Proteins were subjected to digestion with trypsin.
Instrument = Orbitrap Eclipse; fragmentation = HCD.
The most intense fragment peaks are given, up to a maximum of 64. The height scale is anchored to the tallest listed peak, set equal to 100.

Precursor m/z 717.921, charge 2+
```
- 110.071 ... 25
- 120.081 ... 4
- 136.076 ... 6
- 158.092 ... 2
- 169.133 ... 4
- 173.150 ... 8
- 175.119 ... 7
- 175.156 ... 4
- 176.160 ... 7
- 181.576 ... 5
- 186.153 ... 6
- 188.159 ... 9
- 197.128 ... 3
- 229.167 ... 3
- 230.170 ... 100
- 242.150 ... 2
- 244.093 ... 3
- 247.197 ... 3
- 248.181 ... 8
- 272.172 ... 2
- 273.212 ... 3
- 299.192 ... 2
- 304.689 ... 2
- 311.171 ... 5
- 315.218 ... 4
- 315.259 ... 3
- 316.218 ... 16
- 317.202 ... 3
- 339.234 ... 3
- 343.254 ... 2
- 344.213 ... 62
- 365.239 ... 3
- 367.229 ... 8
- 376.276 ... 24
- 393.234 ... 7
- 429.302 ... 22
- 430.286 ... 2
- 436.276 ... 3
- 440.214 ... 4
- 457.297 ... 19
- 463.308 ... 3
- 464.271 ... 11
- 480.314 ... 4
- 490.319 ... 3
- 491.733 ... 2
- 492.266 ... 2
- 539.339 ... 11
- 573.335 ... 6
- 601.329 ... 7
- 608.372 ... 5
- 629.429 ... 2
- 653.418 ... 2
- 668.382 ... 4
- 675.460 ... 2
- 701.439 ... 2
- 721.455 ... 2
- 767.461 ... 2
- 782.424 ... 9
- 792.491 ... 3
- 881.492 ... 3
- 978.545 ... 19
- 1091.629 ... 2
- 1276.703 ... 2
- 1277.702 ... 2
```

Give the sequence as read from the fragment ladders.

The precursor at m/z 717.921 with charge 2+ has a neutral mass of 1433.827 Da.

y series, C-terminal end first, starting from the mass of water plus a proton (19.018):
y1 376.276: +357.258 = K(+229.16)
y2 539.339: +163.063 = Y
y3 668.382: +129.043 = E
y4 782.424: +114.042 = N
y5 881.492: +99.068 = V
y6 978.545: +97.053 = P
y7 1091.629: +113.084 = L/I
The last y ion falls 343.21 short of MH+, which corresponds to N with the terminal +229.16

b series, reading in from the N-terminus, initial value a proton (1.007):
b1 344.213: +343.206 = N with the terminal +229.16
b2 457.297: +113.084 = L/I
b4 653.418: +196.121 = tentatively P + V, order unknown
b5 767.461: +114.043 = N
Delta (MH+ - H2O - last b): 649.36 = a gap, left open

The peptide in the match is (+229.16)-NIPVNEYK(+229.16), at 1433.828 Da by calculation. Telling L from I takes more than these masses.

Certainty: very high, 99%
Matched peaks:
| m/z | ion |
|---|---|
| 136.08 | immonium Y |
| 230.17 | whole tag |
| 311.17 | internal PVN |
| 316.22 | a1 |
| 344.21 | b1 |
| 376.28 | y1 |
| 429.30 | a2 |
| 440.21 | internal PVNE |
| 457.30 | b2 |
| 539.34 | y2 |
| 653.42 | b4 |
| 668.38 | y3 |
| 767.46 | b5 |
| 782.42 | y4 |
| 881.49 | y5 |
| 978.55 | y6 |
| 1091.63 | y7 |